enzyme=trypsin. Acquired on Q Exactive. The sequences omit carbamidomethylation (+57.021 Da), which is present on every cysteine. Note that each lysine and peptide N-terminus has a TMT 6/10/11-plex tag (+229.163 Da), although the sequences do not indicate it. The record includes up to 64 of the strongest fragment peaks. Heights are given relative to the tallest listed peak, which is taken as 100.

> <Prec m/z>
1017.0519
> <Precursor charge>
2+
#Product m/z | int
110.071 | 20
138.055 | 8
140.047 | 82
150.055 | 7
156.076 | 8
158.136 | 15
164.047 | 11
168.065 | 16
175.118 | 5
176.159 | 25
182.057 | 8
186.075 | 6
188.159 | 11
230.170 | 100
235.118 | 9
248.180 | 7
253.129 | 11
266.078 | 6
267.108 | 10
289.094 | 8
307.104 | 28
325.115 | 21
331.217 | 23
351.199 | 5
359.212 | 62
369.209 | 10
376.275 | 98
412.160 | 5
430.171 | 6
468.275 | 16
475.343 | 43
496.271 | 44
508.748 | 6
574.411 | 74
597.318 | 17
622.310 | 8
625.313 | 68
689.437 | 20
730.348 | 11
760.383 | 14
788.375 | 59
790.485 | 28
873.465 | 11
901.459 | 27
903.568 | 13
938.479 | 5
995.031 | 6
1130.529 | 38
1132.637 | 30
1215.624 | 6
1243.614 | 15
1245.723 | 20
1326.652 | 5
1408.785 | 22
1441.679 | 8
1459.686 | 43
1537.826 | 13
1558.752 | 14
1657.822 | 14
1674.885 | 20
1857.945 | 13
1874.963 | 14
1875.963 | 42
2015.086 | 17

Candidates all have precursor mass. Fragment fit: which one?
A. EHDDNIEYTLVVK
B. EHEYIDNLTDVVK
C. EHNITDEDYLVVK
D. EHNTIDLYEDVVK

Chosen: B (EHEYIDNLTDVVK). Matched b and y ions stand at 11 for A, 24 for B, 11 for C and 13 for D.

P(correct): 99%
Identified fragments: 230.17 intact tag, 376.28 y1, 574.41 y3, 625.31 b3, 359.21 b1, 788.38 b4, 496.27 b2, 475.34 y2, 1459.69 b10, 1130.53 b7, 1132.64 y8, 790.49 y5, 901.46 b5, 331.22 a1, 1408.79 y10, 1674.89 y12, 110.07 Imm-H, 1245.72 y9, 689.44 y4, 597.32 a3, 468.28 a2, 1243.61 b8, 1558.75 b11, 1657.82 b12, 760.38 a4, 903.57 y6, 1537.83 y11, 730.35 b10++, 873.47 a5, 267.11 int(HE), 622.31 b8++, 1441.68 b10-H2O, 508.75 b6++, 430.17 int(HEY), 1215.62 a8, 412.16 int(HEY-H2O), 1326.65 b9-H2O